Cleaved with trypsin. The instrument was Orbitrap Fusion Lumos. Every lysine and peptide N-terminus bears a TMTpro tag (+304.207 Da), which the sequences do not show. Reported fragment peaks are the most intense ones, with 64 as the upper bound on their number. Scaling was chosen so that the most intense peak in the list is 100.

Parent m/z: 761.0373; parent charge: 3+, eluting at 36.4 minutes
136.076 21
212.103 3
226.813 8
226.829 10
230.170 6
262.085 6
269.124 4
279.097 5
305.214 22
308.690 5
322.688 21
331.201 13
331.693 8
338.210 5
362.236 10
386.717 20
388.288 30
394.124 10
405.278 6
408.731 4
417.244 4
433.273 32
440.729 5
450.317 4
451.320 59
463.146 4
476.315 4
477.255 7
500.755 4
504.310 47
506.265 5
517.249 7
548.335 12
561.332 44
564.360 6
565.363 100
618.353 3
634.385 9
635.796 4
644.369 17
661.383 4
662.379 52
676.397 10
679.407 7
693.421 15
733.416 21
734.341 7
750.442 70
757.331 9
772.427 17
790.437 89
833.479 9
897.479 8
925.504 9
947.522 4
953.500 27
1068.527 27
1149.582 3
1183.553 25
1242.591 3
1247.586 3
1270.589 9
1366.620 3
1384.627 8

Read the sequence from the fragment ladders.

Precursor record: m/z 761.0373 | charge 3+ | neutral mass 2280.090 Da.

y series read C-terminus first; origin at water plus a proton (19.018):
y1 451.320: +432.302 = K(+304.21)
y2 565.363: +114.043 = N
y3 693.421: +128.058 = Q
y4 750.442: +57.021 = G
y5 897.479: +147.037 = M(+15.99)
Final y -> MH+: 1383.62 = a stretch of undetermined residues

b series, N-terminal residue first, counted from a proton (1.007):
b1 362.236: +361.229 = G with the terminal +304.21
b2 433.273: +71.037 = A
b3 504.310: +71.037 = A
b4 561.332: +57.022 = G
b5 662.379: +101.047 = T
b6 790.437: +128.058 = Q
b7 953.500: +163.063 = Y
b8 1068.527: +115.027 = D
b9 1183.553: +115.026 = D
b10 1270.589: +87.036 = S
b11 1384.627: +114.038 = N

Record: peptide GAAGTQYDDSNM[Oxidation]GQNK, matched; mass 2280.094 Da, calculated.

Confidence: firm
Ion assignments:
| m/z | ion |
|---|---|
| 136.076 | imm(Y) |
| 262.085 | internal-NM[Oxidation] |
| 279.097 | internal-YD |
| 305.214 | cleaved tag |
| 362.236 | b1 |
| 394.124 | internal-YDD |
| 405.278 | a2 |
| 433.273 | b2 |
| 440.729 | y5-NH3(2+) |
| 451.320 | y1 |
| 476.315 | a3 |
| 504.310 | b3 |
| 506.265 | y6(2+) |
| 548.335 | y2-NH3 |
| 561.332 | b4 |
| 565.363 | y2 |
| 634.385 | a5 |
| 644.369 | b5-H2O |
| 662.379 | b5 |
| 676.397 | y3-NH3 |
| 693.421 | y3 |
| 733.416 | y4-NH3 |
| 750.442 | y4 |
| 772.427 | b6-H2O |
| 790.437 | b6 |
| 833.479 | y5-CH4SO |
| 897.479 | y5 |
| 925.504 | a7 |
| 947.522 | y6-CH4SO |
| 953.500 | b7 |
| 1068.527 | b8 |
| 1149.582 | y8-CH4SO |
| 1183.553 | b9 |
| 1242.591 | a10 |
| 1270.589 | b10 |
| 1366.620 | b11-H2O |
| 1384.627 | b11 |